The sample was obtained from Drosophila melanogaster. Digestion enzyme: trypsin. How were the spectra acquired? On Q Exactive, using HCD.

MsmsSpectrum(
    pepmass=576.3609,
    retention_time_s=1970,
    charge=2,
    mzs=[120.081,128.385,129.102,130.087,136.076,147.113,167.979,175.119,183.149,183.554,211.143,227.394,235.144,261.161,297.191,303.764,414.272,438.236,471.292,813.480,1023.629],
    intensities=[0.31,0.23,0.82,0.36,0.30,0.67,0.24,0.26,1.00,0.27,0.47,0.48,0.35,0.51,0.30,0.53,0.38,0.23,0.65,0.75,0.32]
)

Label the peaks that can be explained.
m/z 147.113: y1 +K
m/z 414.272: y4 +PGL
m/z 471.292: y5 +G
m/z 813.480: y8 +LTQ
m/z 1023.629: y10 +PI
m/z 129.102: y1-H2O
m/z 130.087: y1-NH3

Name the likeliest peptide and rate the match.
- KPILTQGPGLK (confidence 99%)